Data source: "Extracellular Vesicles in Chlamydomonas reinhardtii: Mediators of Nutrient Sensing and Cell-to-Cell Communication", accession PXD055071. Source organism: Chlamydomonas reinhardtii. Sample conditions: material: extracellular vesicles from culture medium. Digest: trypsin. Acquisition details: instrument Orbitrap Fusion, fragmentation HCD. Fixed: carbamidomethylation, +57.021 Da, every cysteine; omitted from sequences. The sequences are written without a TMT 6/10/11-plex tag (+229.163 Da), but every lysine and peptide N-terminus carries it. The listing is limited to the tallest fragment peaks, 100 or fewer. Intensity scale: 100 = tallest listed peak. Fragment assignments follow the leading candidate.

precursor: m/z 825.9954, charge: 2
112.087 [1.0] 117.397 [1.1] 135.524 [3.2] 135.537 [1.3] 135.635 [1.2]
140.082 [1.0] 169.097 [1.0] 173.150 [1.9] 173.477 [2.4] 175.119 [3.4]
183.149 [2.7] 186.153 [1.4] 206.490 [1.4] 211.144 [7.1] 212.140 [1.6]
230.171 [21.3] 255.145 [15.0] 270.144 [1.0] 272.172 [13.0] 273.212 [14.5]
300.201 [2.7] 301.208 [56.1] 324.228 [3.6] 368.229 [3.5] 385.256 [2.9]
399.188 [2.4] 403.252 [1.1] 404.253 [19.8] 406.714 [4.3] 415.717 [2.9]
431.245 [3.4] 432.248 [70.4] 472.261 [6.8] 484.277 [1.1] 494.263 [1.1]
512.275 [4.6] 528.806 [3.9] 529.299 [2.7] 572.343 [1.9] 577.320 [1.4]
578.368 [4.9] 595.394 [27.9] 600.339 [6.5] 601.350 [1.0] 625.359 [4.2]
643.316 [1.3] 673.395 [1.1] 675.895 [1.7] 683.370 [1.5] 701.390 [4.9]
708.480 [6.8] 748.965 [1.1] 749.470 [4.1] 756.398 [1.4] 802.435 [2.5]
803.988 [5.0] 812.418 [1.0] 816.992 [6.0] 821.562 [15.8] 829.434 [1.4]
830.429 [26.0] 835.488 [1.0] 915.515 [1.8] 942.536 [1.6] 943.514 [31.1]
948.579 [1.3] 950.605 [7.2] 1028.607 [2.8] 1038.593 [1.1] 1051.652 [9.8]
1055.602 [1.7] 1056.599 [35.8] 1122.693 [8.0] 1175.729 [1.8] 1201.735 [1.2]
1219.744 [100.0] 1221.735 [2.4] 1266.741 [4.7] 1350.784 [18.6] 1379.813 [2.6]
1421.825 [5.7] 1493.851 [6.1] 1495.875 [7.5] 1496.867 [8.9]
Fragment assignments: 175.119: y1 +R | 272.172: y2 +P | 385.256: y3 +L | 595.394: y5 +PL | 708.480: y6 +I | 821.562: y7 +L | 950.605: y8 +E | 1051.652: y9 +T | 1122.693: y10 +A | 1219.744: y11 +P | 1350.784: y12 +M | 675.895: y12^2 | 301.208: b1 +A | 432.248: b2 +M | 529.299: b3 +P | 600.339: b4 +A | 701.390: b5 +T | 830.429: b6 +E | 943.514: b7 +L | 1056.599: b8 +I | 1266.741: b10 +PL | 1379.813: b11 +L | 255.145: y2-NH3 | 368.229: y3-NH3 | 578.368: y5-NH3 | 1201.735: y11-H2O | 683.370: b5-H2O | 812.418: b6-H2O | 1038.593: b8-H2O | 273.212: a1 | 404.253: a2 | 572.343: a4 | 673.395: a5 | 802.435: a6 | 915.515: a7 | 1028.607: a8 | 816.992: p-H2O^2 | 169.097: internal PA | 183.149: internal IP-CO | 211.144: internal IP | 270.144: internal PAT | 324.228: internal LIP | 399.188: internal PATE | 512.275: internal PATEL | 625.359: internal PATELI | 112.087: immonium R-NH3 | 230.171: cleaved tag
Best candidate: AMPATELIPLLPR
Probability: 99%
Other contenders: nothing close
Formula: C73[13C]4H132N17[15N]O19S; Monoisotopic mass: 1649.9741 Da; Precursor mass error: +1.3 ppm; Explained intensity: 86%; Bond coverage: 11 of 12; Order not shown by the fragments: P9-L10